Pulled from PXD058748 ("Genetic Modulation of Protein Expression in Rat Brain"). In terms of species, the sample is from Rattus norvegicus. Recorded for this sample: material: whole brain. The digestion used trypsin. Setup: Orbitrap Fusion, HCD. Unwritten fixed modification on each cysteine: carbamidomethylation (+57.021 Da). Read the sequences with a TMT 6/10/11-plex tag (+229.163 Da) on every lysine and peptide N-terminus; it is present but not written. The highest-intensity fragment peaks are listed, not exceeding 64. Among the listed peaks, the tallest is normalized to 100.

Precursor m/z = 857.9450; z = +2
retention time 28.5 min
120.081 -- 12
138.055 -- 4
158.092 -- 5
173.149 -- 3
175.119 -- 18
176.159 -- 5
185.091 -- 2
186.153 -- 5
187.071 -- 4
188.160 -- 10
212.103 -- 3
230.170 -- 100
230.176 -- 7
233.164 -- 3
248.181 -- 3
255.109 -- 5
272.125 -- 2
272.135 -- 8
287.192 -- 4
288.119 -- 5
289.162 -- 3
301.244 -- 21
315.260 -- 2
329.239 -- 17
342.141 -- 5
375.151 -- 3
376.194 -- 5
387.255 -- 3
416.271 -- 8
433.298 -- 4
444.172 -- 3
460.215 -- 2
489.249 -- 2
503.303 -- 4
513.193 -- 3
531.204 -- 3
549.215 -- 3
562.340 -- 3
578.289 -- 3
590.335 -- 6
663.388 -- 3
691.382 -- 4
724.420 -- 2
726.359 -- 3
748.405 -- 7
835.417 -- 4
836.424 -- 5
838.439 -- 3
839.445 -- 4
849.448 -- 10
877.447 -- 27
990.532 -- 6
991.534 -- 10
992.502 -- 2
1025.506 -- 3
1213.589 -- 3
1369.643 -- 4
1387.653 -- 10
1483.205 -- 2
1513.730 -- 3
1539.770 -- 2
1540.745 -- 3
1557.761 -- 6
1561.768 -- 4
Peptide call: VSSSTGEIFTTSNR (99%)
Elemental formula: C69[13C]4H120N19[15N]O27; Monoisotopic mass: 1713.8736 Da; Precursor mass error: +1.1 ppm; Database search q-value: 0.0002; Source protein: Protocadherin 9 (Pcdh9, A0A8I5ZK96); Taxon: Rattus norvegicus; Neutral mass: 1713.875 Da; Order not shown by the fragments: none
Fragment annotation:
  120.081 imm F
  158.092 y1-NH3
  175.119 y1
  230.170 cleaved tag
  272.135 y2-NH3
  288.119 int TGE
  289.162 y2
  301.244 a1
  329.239 b1
  375.151 int STGE
  376.194 y3
  416.271 b2
  460.215 y4-NH3
  503.303 b3
  562.340 a4
  578.289 y5
  590.335 b4
  663.388 a5
  691.382 b5
  748.405 b6
  838.439 y7
  849.448 a7
  877.447 b7
  990.532 b8